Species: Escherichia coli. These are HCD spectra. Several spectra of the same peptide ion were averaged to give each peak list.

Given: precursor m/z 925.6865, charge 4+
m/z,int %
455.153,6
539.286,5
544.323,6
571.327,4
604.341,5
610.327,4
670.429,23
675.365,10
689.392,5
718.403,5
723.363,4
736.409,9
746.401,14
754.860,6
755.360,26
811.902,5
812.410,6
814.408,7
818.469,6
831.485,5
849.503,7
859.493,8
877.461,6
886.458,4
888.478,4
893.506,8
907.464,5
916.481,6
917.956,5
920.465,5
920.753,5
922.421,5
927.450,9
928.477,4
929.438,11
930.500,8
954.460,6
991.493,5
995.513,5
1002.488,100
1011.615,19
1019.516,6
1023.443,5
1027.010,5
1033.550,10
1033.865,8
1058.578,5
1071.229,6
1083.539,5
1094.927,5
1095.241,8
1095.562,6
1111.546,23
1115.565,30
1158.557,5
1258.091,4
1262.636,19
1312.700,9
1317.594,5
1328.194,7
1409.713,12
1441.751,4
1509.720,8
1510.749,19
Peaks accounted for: 755.360 = y16-NH3++, 746.401 = b7, 675.365 = y6, 1033.550 = b10-CH4SO, 859.493 = y8, 930.500 = y9, 893.506 = b8, 1509.720 = y16-NH3, 544.323 = y5, 754.860 = y16-H2O++, 812.410 = y17++, 1058.578 = y11, 689.392 = b6
Potential peptides:
1. IYAELVGFGM[Oxidation]SSDAYHMTSPPENGAGAALAMANALR | 50%
2. IYAELVGFGMSSDAYHM[Oxidation]TSPPENGAGAALAMANALR | 40%
Positional isomers that this scan does not fully resolve.
Species: Escherichia coli